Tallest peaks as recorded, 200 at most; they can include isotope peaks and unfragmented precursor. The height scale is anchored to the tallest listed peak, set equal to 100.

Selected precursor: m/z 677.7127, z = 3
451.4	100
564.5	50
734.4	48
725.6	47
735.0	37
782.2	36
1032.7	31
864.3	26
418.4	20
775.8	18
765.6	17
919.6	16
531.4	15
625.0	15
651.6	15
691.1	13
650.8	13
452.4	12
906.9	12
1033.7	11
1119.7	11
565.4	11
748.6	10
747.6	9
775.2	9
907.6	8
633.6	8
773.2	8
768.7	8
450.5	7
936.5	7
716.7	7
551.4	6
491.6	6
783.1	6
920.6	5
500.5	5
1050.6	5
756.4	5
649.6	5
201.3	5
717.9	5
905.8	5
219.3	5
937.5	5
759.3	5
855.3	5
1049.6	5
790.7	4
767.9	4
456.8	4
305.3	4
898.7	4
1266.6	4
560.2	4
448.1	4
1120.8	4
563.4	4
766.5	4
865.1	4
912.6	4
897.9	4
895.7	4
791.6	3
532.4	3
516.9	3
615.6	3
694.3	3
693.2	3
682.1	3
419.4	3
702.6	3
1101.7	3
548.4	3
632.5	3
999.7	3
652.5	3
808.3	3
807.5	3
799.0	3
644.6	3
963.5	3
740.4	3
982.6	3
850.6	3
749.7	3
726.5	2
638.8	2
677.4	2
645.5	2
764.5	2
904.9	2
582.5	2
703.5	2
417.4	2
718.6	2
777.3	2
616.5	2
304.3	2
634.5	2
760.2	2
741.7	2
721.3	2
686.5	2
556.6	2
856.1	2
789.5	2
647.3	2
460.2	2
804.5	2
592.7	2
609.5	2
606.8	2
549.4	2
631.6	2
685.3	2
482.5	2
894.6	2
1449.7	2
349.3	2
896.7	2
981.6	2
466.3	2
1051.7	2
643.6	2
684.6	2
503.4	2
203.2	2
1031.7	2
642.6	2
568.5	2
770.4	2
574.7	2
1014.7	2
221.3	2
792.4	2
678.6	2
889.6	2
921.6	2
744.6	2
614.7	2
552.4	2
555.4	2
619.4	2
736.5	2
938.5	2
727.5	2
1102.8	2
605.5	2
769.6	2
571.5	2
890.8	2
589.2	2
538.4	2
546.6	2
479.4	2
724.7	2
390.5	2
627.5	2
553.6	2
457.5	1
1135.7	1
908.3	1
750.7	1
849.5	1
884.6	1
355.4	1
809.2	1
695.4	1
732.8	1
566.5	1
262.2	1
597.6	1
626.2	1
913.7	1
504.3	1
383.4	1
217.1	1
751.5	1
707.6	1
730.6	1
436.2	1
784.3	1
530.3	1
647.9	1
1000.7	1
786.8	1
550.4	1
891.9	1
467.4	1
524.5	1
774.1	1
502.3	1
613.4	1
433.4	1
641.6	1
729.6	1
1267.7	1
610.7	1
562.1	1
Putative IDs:
1. (itraq8)-LLESGDLSM(ox)NSIK(itraq8): 0.99
Modified residues: an iTRAQ 8-plex tag on the N-terminus, oxidation on M9 and an iTRAQ 8-plex tag on K13
Calculated monoisotopic mass: 2030.1179 Da
Precursor error: -0.8 ppm
Intensity explained: 52%
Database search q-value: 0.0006
Order taken from the database: none
Interpreted peaks: 418.4 b1, 419.4 b1 isotope, 451.4 y1, 452.4 y1 isotope, 500.5 y6++, 516.9 b7++, 531.4 b2, 532.4 b2 isotope, 564.5 y2, 565.4 y2 isotope, 625.0 b9-H2O++, 632.5 a3, 651.6 y3, 652.5 y3 isotope, 686.5 y10++, 691.1 b10++, 725.6 b11-H2O++, 734.4 b11++, 747.6 b4, 748.6 y4-NH3, 749.7 y4-NH3 isotope, 765.6 y4, 766.5 y4 isotope, 782.2 b12-H2O++, 804.5 b5, 807.5 y12++, 912.6 y5, 913.7 y5 isotope, 919.6 b6, 920.6 b6 isotope, 999.7 y6, 1000.7 y6 isotope, 1032.7 b7, 1033.7 b7 isotope, 1101.7 b8-H2O, 1102.8 b8-H2O isotope, 1119.7 b8, 1120.8 b8 isotope, 1266.6 b9, 1267.7 b9 isotope

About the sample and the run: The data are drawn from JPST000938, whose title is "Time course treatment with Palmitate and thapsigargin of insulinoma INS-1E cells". Organism(s): Rattus rattus. Protein cleavage by trypsin. Acquisition: CID on LTQ Orbitrap Velos. Fragment m/z values are accurate only to about 0.5.